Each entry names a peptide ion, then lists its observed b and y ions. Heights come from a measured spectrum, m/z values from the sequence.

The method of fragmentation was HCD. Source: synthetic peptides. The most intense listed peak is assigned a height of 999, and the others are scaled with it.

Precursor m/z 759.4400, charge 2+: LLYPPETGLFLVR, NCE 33
1291.704[78] y11
1128.641[473] y10
1031.588[503] y9
934.536[83] y8
805.493[122] y7
704.445[32] y6
564.824[999] y10(2+)
534.340[35] y4
516.298[205] y9(2+)
390.239[28] b3
387.271[23] y3
274.187[34] y2
227.175[274] b2
175.119[187] y1

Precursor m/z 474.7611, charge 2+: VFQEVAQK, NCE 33
849.446[611] y7
702.378[999] y6
574.320[730] y5
504.245[97] b4
445.277[524] y4
425.227[84] y7(2+)
375.203[77] b3
351.693[34] y6(2+)
346.208[827] y3
275.171[301] y2
247.144[274] b2
147.113[415] y1

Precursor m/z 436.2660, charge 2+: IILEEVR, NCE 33
758.441[218] y6
645.357[999] y5
532.273[194] y4
403.230[129] y3
274.187[280] y2
227.175[150] b2
175.119[254] y1

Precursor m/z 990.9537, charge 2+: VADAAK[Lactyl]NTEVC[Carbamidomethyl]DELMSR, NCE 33
635.318[333] y5
393.191[254] y3
357.177[999] b4
286.140[392] b3
262.151[267] y2
175.119[723] y1

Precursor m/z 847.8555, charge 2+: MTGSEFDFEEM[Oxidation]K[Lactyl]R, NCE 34
1462.615[312] y11
1318.562[258] y9
1189.519[843] y8
1042.451[999] y7
927.424[664] y6
780.356[445] y5
651.313[359] y4
595.263[82] y8(2+)
522.270[223] y3
506.192[102] b5
464.216[76] y6(2+)
377.149[126] b4
375.235[205] y2
290.117[113] b3
233.095[414] b2
175.119[750] y1